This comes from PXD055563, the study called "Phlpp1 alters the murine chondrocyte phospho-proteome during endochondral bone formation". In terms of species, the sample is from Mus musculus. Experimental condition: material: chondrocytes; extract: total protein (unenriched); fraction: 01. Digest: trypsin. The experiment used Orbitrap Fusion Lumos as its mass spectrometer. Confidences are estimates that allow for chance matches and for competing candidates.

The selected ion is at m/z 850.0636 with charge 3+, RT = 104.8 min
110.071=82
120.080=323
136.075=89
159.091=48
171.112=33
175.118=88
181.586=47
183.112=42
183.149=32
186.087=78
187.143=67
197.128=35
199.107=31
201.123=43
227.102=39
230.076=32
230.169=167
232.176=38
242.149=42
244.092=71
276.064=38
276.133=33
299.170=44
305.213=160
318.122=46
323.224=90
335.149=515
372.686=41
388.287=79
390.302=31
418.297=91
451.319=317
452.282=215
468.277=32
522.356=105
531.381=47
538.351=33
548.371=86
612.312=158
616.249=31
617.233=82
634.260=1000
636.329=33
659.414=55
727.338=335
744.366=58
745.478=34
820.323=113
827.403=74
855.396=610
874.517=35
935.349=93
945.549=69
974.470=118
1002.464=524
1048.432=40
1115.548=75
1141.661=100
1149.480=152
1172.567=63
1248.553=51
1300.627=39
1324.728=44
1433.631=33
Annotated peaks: {"y1+": 175.118, "y2+": 335.149, "y5+": 634.260, "y7+": 820.323, "y8+": 935.349, "y9+": 1048.432, "y10+": 1149.480, "y11+": 1248.553, "y13+": 1433.631, "b1+": 452.282, "b2+": 612.312, "b3+": 727.338, "b4+": 855.396, "b5+": 1002.464, "b6+": 1115.548, "b7+": 1172.567, "b8+": 1300.627, "y2-NH3+": 318.122, "y5-H2O+": 616.249, "y5-NH3+": 617.233, "a4+": 827.403, "a5+": 974.470, "LG internal": 171.112, "VT-H2O internal": 183.112, "GQ internal": 186.087, "VT internal": 201.123, "DQ internal": 244.092, "C(cam)D internal": 276.064, "QF internal": 276.133, "LGQ internal": 299.170, "imm F": 120.080, "cleaved tag": 305.213}
Peptide candidates: {"(tmtpro)-FC(cam)DQFLGQVTLDADPSDC(cam)R": 0.99}
Modifications: a TMTpro tag on the N-terminus, carbamidomethylation on C2 and carbamidomethylation on C18
Explained intensity: 71%
Cleavages seen: 15 of 18
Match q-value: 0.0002
Stretches of unproven order: A13-D14, P15-D17